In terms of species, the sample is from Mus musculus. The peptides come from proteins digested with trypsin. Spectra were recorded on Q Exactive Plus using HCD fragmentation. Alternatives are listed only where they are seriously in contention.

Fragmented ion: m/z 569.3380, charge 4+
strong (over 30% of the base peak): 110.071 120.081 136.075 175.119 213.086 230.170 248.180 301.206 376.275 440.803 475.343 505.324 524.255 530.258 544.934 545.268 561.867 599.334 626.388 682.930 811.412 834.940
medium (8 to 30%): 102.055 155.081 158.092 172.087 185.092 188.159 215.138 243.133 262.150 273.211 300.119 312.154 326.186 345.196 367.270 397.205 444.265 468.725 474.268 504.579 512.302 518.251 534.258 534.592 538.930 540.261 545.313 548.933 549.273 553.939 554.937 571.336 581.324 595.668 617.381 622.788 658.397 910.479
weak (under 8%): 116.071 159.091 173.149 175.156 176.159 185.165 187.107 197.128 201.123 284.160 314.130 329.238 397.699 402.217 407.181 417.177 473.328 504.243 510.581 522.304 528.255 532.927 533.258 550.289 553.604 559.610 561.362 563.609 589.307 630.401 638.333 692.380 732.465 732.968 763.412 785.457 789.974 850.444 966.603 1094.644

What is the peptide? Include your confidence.
[+229.1629]-APNSPDVLEIEFK[+229.1629]K[+229.1629]
Match probability: 0.99

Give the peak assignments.
102.055 → imm. E
120.081 → imm. F
230.170 → intact tag
273.211 → a1
300.119 → int(SPD)
301.206 → b1
312.154 → int(PDV)
367.270 → y2^2
376.275 → y1
440.803 → y3^2
505.324 → y4^2
512.302 → b3
561.867 → y5^2
571.336 → a4
581.324 → b4-H2O
599.334 → b4
617.381 → y6-H2O^2
626.388 → y6^2
682.930 → y7^2
732.465 → y8^2
732.968 → y8^2 isotope
789.974 → y9^2
811.412 → b6
910.479 → b7